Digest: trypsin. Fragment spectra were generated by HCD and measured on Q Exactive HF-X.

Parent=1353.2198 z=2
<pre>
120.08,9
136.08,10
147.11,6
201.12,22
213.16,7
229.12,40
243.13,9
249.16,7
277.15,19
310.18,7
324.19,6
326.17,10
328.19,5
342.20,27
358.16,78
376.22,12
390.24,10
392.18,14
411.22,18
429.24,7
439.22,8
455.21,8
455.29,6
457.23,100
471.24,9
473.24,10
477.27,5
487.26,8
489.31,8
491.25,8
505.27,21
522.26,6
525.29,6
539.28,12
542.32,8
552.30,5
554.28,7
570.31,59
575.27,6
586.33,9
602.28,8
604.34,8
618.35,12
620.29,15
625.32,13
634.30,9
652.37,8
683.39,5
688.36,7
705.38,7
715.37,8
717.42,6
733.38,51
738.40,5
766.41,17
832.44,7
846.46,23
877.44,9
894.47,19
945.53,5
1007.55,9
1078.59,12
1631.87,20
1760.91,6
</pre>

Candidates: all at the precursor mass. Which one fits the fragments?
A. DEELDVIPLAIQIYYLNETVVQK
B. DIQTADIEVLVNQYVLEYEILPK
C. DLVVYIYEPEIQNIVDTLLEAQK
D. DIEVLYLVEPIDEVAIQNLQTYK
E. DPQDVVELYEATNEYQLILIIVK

Candidate D: DIEVLYLVEPIDEVAIQNLQTYK.

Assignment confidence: 99%
Peaks accounted for: 147.11: y1, 310.18: y2, 411.22: y3, 539.28: y4, 652.37: y5, 766.41: y6, 894.47: y7, 1007.55: y8, 1078.59: y9, 1631.87: y14, 1760.91: y15, 229.12: b2, 358.16: b3, 457.23: b4, 570.31: b5, 733.38: b6, 846.46: b7, 945.53: b8, 522.26: y4-NH3, 877.44: y7-NH3, 439.22: b4-H2O, 552.30: b5-H2O, 715.37: b6-H2O, 201.12: a2, 429.24: a4, 542.32: a5, 705.38: a6, 213.16: int. VL, 243.13: int. IE, 249.16: int. LY-CO, 277.15: int. LY, 324.19: int. IEV-H2O, 326.17: int. VEP, 342.20: int. IEV, 376.22: int. VLY, 390.24: int. LYL, 455.21: int. EPID, 455.29: int. IEVL, 489.31: int. VLYL, 505.27: int. EVLY, 554.28: int. PIDEV, 625.32: int. PIDEVA, 136.08: imm(Y)